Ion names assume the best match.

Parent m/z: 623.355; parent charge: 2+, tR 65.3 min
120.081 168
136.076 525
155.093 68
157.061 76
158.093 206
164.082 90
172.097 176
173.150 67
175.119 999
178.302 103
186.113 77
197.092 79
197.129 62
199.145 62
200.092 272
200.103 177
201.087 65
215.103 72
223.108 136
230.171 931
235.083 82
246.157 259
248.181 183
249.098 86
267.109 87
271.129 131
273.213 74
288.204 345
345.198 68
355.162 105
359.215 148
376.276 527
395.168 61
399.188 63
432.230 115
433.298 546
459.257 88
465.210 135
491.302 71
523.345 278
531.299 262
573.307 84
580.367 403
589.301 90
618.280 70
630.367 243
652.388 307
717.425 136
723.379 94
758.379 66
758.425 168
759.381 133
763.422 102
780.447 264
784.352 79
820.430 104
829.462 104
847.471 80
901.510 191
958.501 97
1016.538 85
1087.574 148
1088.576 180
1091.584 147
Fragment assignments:
175.119 y1+ +R
288.204 y2+ +L
901.510 y8+
345.198 b1+ +(+229.16)-D
432.230 b2+ +S
531.299 b3+ +V
630.367 b4+ +V
758.425 b5+ +Q
829.462 b6+ +A
958.501 b7+ +E
158.093 y1-NH3+
230.171 tag ion
Top hit: (+229.16)-DSVVQAELR
Confidence: high
Mods: a TMT 6/10/11-plex tag on the N-terminus; Formula: C50[13C]4H93N14[15N]O18; Bonds covered: 8 of 8; Order taken from the database: none

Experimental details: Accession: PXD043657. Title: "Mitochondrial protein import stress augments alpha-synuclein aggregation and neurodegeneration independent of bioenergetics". The sample under study is from Mus musculus. Experimental condition: material: spinal cord, Triton X-100 insoluble fraction; extract: 0.5% Triton X-100 insoluble fraction. Digestion of the proteins employed trypsin. Note that the instrument was Orbitrap Fusion Lumos.